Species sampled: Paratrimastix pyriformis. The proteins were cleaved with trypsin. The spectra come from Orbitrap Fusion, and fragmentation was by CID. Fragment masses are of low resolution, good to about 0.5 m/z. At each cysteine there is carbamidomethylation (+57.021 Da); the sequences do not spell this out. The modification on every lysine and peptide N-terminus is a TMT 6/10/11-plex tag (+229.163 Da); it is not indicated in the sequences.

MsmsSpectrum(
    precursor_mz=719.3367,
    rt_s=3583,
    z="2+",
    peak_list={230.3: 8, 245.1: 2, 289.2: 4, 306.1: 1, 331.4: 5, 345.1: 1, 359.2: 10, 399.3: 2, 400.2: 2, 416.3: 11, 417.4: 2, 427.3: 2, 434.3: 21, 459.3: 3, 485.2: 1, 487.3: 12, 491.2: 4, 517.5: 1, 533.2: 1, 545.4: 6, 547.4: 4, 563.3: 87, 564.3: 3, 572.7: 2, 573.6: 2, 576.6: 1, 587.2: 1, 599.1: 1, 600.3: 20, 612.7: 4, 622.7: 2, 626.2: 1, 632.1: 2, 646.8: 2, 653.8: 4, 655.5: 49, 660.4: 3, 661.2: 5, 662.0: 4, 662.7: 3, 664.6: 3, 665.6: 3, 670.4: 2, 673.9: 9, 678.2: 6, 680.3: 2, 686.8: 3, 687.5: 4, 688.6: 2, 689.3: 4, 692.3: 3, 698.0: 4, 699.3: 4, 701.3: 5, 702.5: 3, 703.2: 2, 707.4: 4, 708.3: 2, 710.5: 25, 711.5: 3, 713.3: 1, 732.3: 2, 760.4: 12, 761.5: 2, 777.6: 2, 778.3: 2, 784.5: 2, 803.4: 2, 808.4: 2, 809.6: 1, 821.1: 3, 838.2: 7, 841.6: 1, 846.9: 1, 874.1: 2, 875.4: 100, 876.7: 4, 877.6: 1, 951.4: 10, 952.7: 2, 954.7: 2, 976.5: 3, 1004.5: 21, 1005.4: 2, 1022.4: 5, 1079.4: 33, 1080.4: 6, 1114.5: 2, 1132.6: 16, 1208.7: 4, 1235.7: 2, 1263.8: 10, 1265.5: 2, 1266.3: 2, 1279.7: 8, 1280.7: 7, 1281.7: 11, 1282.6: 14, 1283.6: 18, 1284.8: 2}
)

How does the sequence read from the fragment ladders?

The precursor at m/z 719.3367, charge 2+, has a neutral mass of 1436.659 Da.

Take water plus a proton (19.018) as the start and read the y series from the C-terminus:
y? 434.3: +415.3 = residues not identified by this step
y? 563.3: +129.0 = E
y? 678.2: +114.9 = D
y? 838.2: +160.0 = C(+57.02)
y? 951.4: +113.2 = L/I
y? 1022.4: +71.0 = A
y? 1079.4: +57.0 = G
From the last y ion to the intact peptide (MH+): 358.3 = E with the terminal +229.16

b series, read from the N-terminus, beginning at a proton (1.007):
b1 359.2: +358.2 = E with the terminal +229.16
b2 416.3: +57.1 = G
b3 487.3: +71.0 = A
b4 600.3: +113.0 = L/I
b5 760.4: +160.1 = C(+57.02)
b6 875.4: +115.0 = D
b7 1004.5: +129.1 = E
b8 1132.6: +128.1 = Q
b9 1263.8: +131.2 = M
Subtract the last b ion from the whole peptide (MH+, less water): 155.9 = R

The peptide EGALCDEQMR is the match, with a theoretical mass of 1436.659 Da. Caveat: nothing in these steps tells L from I.

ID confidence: very high, 99%
Fragment matches: y2-17 (289.2), b1 (359.2), b2 (416.3), b2 13C (417.4), y3 (434.3), a3 (459.3), b3 (487.3), y4-18 (545.4), y4 (563.3), y4 13C (564.3), b4 (600.3), y5-18 (660.4), y5-17 (661.2), y5 (678.2), prec-18^2+ (710.5), b5 (760.4), b5 13C (761.5), y6 (838.2), b6 (875.4), y7 (951.4), a7 (976.5), b7 (1004.5), y8 (1022.4), y9 (1079.4), y9 13C (1080.4), b8 (1132.6), b9 (1263.8)